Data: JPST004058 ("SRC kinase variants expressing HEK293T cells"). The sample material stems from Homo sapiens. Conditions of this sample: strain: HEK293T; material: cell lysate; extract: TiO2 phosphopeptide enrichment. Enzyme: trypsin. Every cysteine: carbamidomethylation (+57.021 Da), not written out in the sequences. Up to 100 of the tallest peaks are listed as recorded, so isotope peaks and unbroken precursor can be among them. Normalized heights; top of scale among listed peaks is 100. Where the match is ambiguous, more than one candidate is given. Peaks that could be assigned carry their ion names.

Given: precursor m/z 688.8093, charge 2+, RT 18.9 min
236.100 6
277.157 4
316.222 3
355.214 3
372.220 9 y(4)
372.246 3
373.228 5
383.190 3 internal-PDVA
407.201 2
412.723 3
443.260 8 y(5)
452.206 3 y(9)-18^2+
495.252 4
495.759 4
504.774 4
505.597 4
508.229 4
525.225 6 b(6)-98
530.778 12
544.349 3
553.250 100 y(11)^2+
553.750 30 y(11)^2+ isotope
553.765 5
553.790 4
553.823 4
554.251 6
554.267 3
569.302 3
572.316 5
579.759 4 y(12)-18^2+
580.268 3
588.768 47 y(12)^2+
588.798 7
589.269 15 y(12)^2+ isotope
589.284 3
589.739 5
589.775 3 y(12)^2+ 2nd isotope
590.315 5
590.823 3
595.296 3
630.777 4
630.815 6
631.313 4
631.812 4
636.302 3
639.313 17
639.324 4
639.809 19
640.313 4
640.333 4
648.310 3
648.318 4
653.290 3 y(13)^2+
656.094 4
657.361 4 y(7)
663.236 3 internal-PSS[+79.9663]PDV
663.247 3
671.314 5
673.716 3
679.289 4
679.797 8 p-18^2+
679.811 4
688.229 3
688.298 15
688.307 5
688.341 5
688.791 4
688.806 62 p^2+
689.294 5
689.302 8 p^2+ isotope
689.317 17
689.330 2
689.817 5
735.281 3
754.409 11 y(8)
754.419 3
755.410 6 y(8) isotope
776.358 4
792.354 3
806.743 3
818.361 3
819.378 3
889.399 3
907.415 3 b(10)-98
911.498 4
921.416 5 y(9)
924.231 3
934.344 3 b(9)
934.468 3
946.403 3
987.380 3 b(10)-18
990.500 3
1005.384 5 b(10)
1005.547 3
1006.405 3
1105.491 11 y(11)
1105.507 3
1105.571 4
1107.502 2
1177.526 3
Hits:
- AEAPSS[+79.9663]PDVAPAGK (high)
Calculated mass: 1375.6021 Da; Precursor mass error: +1.4 ppm; Intensity explained: 52%; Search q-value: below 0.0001; Source protein: PHD and RING finger domain-containing protein 1 (PHRF1, Q9P1Y6); Residues: 1355-1368; Organism: Homo sapiens; Neutral mass: 1375.604 Da; Residues whose order the peaks leave open: P4-S5, D8-V9, P11-K14